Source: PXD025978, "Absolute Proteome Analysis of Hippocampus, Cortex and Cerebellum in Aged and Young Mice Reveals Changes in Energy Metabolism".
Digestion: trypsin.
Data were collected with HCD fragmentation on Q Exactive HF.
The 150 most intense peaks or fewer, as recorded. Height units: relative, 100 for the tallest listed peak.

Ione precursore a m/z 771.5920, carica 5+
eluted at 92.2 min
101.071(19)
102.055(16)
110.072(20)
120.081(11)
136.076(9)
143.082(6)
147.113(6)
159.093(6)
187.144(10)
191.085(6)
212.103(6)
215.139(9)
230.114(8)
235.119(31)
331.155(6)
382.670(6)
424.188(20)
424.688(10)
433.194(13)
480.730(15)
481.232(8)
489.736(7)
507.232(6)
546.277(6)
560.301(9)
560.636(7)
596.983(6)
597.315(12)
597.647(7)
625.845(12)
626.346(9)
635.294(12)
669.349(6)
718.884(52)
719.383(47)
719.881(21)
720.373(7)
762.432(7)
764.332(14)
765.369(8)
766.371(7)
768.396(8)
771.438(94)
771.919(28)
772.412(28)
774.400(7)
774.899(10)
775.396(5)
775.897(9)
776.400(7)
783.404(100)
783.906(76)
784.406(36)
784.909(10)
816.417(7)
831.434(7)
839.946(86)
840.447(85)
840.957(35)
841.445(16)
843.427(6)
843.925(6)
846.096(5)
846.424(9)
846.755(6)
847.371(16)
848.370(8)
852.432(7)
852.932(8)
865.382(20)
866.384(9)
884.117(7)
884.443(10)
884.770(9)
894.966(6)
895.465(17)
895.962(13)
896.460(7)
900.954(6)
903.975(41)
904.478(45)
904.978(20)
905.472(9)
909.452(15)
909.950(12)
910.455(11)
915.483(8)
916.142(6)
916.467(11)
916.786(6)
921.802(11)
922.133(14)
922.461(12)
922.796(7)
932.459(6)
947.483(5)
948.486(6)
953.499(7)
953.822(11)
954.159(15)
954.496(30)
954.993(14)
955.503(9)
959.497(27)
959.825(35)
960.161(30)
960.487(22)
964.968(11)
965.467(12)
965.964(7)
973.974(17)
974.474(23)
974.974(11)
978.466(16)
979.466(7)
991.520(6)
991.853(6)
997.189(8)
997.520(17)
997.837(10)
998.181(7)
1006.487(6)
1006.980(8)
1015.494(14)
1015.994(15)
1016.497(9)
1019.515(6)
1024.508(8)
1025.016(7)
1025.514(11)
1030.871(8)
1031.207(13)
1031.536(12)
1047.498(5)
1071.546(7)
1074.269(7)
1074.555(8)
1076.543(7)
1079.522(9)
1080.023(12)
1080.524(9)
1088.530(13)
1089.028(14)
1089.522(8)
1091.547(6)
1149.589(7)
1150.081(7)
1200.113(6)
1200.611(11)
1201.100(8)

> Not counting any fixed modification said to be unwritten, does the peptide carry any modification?
No, none.

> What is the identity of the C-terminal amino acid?
Lysine [K].

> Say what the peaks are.
101.071 imm. Q | 102.055 imm. E | 110.072 imm. H | 120.081 imm. F | 147.113 y1 | 159.093 imm. W | 187.144 int. TI-28 | 212.103 int. PN | 215.139 int. TI | 230.114 int. TQ | 235.119 b2 | 331.155 b3-18 | 382.670 b7^2+ | 424.188 b8-18^2+ | 424.688 b8-18^2+ isotope | 433.194 b8^2+ | 480.730 b9-18^2+ | 481.232 b9-18^2+ isotope | 489.736 b9^2+ | 507.232 b5 | 546.277 b10^2+ | 560.301 y14^3+ | 560.636 y14^3+ isotope | 625.845 y11^2+ | 626.346 y11^2+ isotope | 635.294 b6 | 718.884 y12^2+ | 719.383 y12^2+ isotope | 719.881 y12^2+ 2nd isotope | 764.332 b7 | 774.400 y13-18^2+ | 774.899 y13-17^2+ | 775.396 y13-17^2+ isotope | 775.897 y13-17^2+ 2nd isotope | 776.400 y13-17^2+ 3rd isotope | 783.404 y13^2+ | 783.906 y13^2+ isotope | 784.406 y13^2+ 2nd isotope | 784.909 y13^2+ 3rd isotope | 831.434 y14-17^2+ | 839.946 y14^2+ | 840.447 y14^2+ isotope | 843.427 b15-18^2+ | 843.925 b15-18^2+ isotope | 846.096 y21^3+ | 846.424 y21^3+ isotope | 846.755 y21^3+ 2nd isotope | 847.371 b8-18 | 848.370 b8-18 isotope | 852.432 b15^2+ | 852.932 b15^2+ isotope | 865.382 b8 | 866.384 b8 isotope | 884.117 y22^3+ | 894.966 y15-18^2+ | 895.465 y15-17^2+ | 895.962 y15-17^2+ isotope | 896.460 y15-17^2+ 2nd isotope | 903.975 y15^2+ | 904.478 y15^2+ isotope | 904.978 y15^2+ 2nd isotope | 905.472 y15^2+ 3rd isotope | 909.452 b16^2+ | 909.950 b16^2+ isotope | 910.455 b16^2+ 2nd isotope | 921.802 y23^3+ | 922.133 y23^3+ isotope | 922.461 y23^3+ 2nd isotope | 922.796 y23^3+ 3rd isotope | 954.496 y16^2+ | 954.993 y16^2+ isotope | 955.503 y16^2+ 2nd isotope | 959.497 y24^3+ | 959.825 y24^3+ isotope | 960.161 y24^3+ 2nd isotope | 960.487 y24^3+ 3rd isotope | 964.968 b17-18^2+ | 965.467 b17-18^2+ isotope | 965.964 b17-18^2+ 2nd isotope | 973.974 b17^2+ | 974.474 b17^2+ isotope | 974.974 b17^2+ 2nd isotope | 978.466 b9 | 979.466 b9 isotope | 997.189 y25^3+ | 997.520 y25^3+ isotope | 1015.494 b18-18^2+ | 1015.994 b18-18^2+ isotope | 1016.497 b18-18^2+ 2nd isotope | 1024.508 b18^2+ | 1025.016 b18^2+ isotope | 1025.514 b18^2+ 2nd isotope | 1030.871 y26^3+ | 1031.207 y26^3+ isotope | 1031.536 y26^3+ 2nd isotope | 1079.522 b19-18^2+ | 1080.023 b19-18^2+ isotope | 1080.524 b19-18^2+ 2nd isotope | 1088.530 b19^2+ | 1089.028 b19^2+ isotope | 1089.522 b19^2+ 2nd isotope | 1091.547 b10 | 1149.589 y19^2+ | 1150.081 y19^2+ isotope | 1200.113 y20^2+ | 1200.611 y20^2+ isotope

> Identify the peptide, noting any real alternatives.
HPNGTQETILLNHTFNETQIEWFRAGSALNRMK
ID confidence: 0.99